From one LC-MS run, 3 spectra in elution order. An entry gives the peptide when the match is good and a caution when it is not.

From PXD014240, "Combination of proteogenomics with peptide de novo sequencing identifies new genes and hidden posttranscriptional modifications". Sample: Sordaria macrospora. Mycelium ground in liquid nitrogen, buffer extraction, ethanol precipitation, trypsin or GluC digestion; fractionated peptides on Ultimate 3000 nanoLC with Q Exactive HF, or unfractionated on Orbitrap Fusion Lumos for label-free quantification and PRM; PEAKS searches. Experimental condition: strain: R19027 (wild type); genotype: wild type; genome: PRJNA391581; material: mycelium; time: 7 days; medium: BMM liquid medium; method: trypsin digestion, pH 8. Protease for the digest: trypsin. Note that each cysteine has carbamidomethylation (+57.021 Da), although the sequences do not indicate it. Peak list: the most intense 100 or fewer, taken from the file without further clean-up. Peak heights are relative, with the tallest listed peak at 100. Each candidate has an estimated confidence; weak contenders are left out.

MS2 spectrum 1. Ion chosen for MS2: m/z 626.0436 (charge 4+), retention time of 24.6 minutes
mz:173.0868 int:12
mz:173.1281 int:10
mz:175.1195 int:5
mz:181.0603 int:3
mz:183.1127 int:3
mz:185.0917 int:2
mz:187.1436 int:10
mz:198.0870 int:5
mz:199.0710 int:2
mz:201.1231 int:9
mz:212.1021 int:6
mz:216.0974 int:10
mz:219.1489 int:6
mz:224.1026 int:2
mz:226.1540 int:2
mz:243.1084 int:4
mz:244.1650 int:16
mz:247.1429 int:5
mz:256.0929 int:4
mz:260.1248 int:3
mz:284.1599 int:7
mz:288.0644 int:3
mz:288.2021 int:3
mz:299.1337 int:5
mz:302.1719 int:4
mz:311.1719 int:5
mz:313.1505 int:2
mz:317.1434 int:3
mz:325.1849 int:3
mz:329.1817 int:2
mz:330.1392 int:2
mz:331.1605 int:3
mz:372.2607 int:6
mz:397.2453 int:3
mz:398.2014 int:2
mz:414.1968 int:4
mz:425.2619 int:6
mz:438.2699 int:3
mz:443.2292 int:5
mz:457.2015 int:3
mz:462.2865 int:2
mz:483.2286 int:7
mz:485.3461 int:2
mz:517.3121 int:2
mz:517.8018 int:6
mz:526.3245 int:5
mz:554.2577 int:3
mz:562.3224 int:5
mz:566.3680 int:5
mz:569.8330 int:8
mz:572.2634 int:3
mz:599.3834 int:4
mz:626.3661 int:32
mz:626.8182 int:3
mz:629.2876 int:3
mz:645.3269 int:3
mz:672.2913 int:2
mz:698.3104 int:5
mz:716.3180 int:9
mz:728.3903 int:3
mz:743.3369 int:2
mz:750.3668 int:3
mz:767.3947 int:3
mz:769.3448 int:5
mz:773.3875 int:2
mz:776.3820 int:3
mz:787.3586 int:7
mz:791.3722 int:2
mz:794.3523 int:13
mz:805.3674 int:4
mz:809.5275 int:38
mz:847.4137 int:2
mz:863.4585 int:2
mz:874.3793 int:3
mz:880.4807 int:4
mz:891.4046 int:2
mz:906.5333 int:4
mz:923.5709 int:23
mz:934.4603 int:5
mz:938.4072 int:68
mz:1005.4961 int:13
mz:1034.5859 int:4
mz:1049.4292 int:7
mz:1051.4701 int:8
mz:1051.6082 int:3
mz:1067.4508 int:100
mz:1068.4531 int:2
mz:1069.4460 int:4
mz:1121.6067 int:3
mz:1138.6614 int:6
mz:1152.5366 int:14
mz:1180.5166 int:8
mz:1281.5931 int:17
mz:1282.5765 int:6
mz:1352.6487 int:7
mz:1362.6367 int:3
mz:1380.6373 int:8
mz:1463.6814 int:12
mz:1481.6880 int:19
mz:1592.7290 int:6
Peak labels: no assignments
Matches: no reliable match

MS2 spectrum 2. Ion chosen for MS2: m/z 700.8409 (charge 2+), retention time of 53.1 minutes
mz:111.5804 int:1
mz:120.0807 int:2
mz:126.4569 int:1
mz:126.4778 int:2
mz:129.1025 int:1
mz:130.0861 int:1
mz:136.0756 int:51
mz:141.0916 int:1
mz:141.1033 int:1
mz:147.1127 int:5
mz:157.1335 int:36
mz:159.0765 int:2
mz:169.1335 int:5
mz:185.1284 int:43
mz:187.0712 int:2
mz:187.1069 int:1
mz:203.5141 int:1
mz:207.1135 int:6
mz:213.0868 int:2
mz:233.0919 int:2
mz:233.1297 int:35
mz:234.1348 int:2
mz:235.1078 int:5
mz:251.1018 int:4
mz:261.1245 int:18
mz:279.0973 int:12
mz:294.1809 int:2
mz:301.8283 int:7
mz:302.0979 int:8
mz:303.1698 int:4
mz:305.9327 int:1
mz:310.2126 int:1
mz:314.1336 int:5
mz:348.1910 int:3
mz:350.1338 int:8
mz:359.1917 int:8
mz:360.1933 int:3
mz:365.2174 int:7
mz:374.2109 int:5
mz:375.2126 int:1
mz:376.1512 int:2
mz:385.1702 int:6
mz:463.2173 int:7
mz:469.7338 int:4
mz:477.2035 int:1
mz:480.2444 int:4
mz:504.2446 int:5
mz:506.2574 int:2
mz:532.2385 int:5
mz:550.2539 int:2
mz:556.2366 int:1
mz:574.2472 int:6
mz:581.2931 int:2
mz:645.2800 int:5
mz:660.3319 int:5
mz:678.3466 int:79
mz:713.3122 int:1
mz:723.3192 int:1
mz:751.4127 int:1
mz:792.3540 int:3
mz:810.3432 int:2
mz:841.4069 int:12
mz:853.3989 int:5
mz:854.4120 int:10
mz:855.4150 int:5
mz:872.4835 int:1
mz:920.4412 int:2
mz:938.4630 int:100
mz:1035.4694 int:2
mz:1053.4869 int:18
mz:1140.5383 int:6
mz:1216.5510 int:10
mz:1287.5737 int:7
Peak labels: no assignments
Matches: none found

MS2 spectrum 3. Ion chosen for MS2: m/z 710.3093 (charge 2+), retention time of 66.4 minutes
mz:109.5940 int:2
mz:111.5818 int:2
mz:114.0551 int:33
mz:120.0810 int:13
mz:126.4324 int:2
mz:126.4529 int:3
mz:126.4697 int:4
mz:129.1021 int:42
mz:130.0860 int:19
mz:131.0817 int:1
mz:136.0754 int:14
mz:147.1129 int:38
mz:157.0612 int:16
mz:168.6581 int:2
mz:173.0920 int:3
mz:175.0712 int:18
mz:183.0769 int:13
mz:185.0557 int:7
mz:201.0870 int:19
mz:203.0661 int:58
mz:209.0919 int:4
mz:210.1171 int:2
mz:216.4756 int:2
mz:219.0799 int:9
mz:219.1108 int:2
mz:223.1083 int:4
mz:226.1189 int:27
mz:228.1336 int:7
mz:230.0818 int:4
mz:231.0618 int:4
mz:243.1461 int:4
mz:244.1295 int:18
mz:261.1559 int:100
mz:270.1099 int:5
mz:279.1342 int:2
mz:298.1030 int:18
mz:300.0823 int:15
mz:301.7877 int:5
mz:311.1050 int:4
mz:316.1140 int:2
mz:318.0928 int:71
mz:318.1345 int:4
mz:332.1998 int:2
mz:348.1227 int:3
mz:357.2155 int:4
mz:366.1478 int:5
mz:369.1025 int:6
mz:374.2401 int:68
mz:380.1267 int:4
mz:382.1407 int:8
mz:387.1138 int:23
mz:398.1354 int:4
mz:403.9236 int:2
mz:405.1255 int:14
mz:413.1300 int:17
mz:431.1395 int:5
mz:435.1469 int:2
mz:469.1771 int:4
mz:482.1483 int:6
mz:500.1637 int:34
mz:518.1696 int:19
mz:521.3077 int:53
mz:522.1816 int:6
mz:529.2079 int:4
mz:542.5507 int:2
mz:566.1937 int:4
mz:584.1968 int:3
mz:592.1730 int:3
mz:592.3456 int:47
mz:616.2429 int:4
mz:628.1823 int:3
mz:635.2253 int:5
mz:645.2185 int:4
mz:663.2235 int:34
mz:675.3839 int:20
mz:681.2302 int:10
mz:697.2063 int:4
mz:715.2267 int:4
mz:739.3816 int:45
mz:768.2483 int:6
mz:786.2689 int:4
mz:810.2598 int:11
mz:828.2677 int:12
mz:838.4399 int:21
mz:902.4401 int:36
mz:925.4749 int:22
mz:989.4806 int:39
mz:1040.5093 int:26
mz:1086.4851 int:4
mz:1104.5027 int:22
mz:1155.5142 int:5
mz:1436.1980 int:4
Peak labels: no assignments
Matches: unidentified